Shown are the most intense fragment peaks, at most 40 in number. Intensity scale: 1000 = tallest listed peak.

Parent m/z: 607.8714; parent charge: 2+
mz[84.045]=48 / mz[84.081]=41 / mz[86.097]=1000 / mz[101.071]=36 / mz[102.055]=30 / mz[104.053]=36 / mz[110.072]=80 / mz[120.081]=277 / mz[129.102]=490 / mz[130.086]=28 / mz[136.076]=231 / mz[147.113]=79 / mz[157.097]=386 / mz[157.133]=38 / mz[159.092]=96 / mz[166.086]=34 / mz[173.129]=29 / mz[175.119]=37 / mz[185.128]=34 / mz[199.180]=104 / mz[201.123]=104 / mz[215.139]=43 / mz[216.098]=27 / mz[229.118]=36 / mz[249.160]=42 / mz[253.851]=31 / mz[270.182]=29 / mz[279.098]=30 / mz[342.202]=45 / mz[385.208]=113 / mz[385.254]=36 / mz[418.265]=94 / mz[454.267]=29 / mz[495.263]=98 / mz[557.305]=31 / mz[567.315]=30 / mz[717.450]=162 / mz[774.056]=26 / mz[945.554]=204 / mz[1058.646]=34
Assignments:
86.097 immonium L/I
129.102 a1
157.097 b1
945.554 y9
717.450 y7
385.208 b3
201.123 internal IS
418.265 y4
147.113 y1
342.202 internal LDI
84.081 immonium K-NH3
229.118 internal LD
1058.646 y10
567.315 b5-H2O
173.129 internal IS-CO
270.182 b2
130.086 y1-NH3
Plausible peptides:
#1 (carb)-LLDISLVTAVK, 90%
Formula: C55H99N13O17 | Monoisotopic mass: 1213.7282 Da | Cleavages seen: 6 of 10 | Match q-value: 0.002

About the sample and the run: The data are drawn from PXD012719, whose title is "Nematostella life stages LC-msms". The sample under study is from Nematostella vectensis. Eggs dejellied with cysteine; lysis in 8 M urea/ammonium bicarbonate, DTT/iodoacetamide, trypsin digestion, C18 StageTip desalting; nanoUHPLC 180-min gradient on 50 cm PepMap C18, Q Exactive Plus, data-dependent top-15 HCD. Cleavage enzyme: trypsin. Peaks come from MaxQuant's processed lists, in which most multiply charged fragments are given as 1+.